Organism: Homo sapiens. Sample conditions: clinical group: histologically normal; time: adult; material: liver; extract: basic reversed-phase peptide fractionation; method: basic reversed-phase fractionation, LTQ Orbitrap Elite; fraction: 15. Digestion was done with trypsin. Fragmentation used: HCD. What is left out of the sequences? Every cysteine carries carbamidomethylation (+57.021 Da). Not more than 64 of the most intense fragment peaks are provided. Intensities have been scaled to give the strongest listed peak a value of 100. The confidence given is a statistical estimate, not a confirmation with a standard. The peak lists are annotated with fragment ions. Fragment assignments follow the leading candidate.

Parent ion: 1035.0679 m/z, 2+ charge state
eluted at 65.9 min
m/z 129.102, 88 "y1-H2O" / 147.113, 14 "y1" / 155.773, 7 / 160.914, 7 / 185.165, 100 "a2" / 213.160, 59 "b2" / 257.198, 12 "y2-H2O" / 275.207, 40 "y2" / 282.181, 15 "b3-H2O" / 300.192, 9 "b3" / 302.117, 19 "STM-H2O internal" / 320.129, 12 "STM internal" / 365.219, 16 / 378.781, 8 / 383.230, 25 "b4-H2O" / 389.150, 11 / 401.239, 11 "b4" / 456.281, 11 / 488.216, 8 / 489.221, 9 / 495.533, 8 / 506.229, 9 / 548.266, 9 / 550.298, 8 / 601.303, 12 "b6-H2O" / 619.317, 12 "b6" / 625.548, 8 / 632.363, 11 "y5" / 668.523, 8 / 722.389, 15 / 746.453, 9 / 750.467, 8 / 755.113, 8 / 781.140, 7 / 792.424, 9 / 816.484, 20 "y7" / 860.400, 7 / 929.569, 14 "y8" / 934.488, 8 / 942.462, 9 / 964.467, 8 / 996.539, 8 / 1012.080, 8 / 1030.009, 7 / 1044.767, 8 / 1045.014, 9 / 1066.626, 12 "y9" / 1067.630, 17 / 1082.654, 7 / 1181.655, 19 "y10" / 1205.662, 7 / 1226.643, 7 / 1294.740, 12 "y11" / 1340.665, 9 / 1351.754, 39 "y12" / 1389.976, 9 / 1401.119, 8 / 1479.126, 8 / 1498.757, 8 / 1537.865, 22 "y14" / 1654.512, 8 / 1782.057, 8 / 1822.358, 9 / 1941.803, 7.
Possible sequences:
- VISTMSVGIDHLALDEIKK (near certain)
Elemental formula: C91H157N23O29S; Monoisotopic mass: 2068.1238 Da; Precursor mass error: -1.2 ppm; Share of listed intensity explained: 61%; Source protein: Glyoxylate reductase/hydroxypyruvate reductase (GRHPR, Q9UBQ7); Residues: 77-95; Neutral mass: 2068.121 Da; Order taken from the database: V1-I2, A13-L14, D15-I17